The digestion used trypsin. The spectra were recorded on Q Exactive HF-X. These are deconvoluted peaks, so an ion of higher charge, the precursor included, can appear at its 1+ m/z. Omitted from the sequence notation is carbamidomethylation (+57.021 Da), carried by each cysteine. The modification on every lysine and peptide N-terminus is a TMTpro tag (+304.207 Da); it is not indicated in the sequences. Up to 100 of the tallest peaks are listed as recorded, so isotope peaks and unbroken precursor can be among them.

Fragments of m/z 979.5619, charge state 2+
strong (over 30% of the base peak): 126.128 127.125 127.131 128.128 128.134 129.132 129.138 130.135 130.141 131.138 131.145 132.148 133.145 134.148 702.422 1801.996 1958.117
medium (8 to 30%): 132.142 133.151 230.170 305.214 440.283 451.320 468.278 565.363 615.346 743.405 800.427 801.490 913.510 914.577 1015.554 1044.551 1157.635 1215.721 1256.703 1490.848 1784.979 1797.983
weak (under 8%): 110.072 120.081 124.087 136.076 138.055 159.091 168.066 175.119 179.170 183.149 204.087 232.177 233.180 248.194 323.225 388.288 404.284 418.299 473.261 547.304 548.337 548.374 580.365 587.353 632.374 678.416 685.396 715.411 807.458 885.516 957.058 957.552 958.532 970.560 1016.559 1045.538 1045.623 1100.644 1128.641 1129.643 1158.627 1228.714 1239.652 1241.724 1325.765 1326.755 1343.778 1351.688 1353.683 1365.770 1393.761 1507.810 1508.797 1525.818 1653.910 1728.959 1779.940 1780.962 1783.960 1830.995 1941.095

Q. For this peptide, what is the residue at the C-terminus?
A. Lysine (K)

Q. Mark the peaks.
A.
y1 451.32
y2 565.36
y3 702.42
y4 801.49
y5 914.58
y6 1045.62
y8 1215.72
y9 1343.78
y10 1490.85
b1 468.28
b2 615.35
b3 743.41
b4 800.43
b5 913.51
b6 1044.55
b7 1157.64
b8 1256.70
b9 1393.76
b10 1507.81
y2-NH3 548.34
y3-NH3 685.40
y9-NH3 1326.76
a1 440.28
a2 587.35
a3 715.41
a5 885.52
a6 1016.56
a7 1129.64
a8 1228.71
a9 1365.77
p-H2O(2+) 970.56
p 1958.12
imm H 110.07
imm F 120.08
imm Y 136.08
whole tag 305.21
tag reporter 126.13
tag reporter 127.13
tag reporter 127.13
tag reporter 128.13
tag reporter 128.13
tag reporter 129.13
tag reporter 129.14
tag reporter 130.14
tag reporter 130.14
tag reporter 131.14
tag reporter 131.15
tag reporter 132.14
tag reporter 132.15
tag reporter 133.15
tag reporter 133.15
tag reporter 134.15

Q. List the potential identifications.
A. YFQGLMLVHNK [99%]